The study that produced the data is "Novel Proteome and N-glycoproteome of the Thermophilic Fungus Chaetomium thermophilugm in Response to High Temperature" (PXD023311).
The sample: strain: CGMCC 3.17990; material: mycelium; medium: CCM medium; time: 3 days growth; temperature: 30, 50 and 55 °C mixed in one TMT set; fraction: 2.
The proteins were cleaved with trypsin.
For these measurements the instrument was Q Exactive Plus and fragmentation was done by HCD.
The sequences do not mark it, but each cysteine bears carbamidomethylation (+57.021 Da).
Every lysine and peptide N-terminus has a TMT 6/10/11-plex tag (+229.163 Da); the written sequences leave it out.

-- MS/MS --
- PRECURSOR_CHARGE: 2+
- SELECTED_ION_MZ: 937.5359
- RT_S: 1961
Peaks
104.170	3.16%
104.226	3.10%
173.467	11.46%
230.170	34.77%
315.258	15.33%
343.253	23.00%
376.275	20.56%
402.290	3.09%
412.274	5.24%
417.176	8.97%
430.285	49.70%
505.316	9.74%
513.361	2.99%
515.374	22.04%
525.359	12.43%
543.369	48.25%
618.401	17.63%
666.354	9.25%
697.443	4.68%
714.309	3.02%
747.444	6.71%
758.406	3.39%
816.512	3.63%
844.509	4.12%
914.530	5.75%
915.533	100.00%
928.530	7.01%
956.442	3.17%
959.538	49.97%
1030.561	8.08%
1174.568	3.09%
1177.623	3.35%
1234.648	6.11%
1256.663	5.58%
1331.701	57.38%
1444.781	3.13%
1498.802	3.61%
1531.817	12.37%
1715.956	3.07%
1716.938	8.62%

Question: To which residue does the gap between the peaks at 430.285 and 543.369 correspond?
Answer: The two peaks differ by 113.084; this matches leucine or isoleucine (L/I), residue mass 113.084.

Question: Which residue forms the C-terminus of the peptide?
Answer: Lysine (K)

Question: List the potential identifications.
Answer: ISLPGFDPAELEK - firm, 99%

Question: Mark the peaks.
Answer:
y6	915.533
y10	1331.701
b7	959.538
b2	430.285
b3	543.369
intact tag	230.170
b1	343.253
a3	515.374
y1	376.275
y3	618.401
a1	315.258
b3-H2O	525.359
y12	1531.817
y2	505.316
y10(2+)	666.354
internal PGFD	417.176
y7	1030.561
parent-H2O(2+)	928.530
y4	747.444
y9	1234.648
b10	1256.663
b2-H2O	412.274
b5	697.443
b6	844.509
a6	816.512
b12	1498.802
y8	1177.623
y11	1444.781
a2	402.290

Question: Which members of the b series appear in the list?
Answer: b1, b2, b3, b5, b6, b7, b10 and b12.

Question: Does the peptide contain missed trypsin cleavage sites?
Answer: No site was missed.